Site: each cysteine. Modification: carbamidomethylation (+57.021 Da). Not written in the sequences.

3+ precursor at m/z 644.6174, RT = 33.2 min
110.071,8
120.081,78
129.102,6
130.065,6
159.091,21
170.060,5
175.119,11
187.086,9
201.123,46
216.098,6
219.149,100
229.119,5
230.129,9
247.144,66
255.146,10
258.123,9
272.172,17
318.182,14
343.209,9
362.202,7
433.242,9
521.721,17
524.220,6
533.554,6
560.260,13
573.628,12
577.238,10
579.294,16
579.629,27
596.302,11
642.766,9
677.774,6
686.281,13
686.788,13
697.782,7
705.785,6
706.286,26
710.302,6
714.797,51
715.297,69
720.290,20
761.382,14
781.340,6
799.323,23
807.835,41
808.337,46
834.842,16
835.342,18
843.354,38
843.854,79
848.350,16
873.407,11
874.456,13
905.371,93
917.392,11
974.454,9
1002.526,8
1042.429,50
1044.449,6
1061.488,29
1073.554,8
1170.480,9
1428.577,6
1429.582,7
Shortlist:
1. VFAWGSNQHGQCGCAPR: firm
Error: -0.6 ppm; Intensity explained: 72%; Cleavages seen: 15 of 16; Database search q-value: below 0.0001; Species: Toxoplasma gondii; Residues whose order the peaks leave open: V1-F2
Labelled peaks:
175.119,y1
272.172,y2
343.209,y3
560.260,y5
720.290,y6
848.350,y7
905.371,y8
1042.429,y9
521.721,y9²⁺
1170.480,y10
642.766,y11²⁺
686.281,y12²⁺
1428.577,y13
714.797,y13²⁺
807.835,y14²⁺
843.354,y15²⁺
247.144,b2
318.182,b3
686.788,b12²⁺
1429.582,b13
715.297,b13²⁺
255.146,y2-NH3
577.238,y10-NH3²⁺
677.774,y12-NH3²⁺
705.785,y13-H2O²⁺
706.286,y13-NH3²⁺
799.323,y14-NH3²⁺
834.842,y15-NH3²⁺
219.149,a2
230.129,AW-CO internal
258.123,AW internal
110.071,imm. H
120.081,imm. F
159.091,imm. W
808.337,y14²⁺ 13C
835.342,y15-NH3²⁺ 13C

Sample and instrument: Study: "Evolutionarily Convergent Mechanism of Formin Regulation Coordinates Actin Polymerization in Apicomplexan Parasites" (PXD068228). Sample source (organism): Toxoplasma gondii ME49. Experimental condition: strain: ME49; extract: in-gel tryptic digest. Proteins were subjected to digestion with trypsin. Data acquired on Orbitrap Eclipse.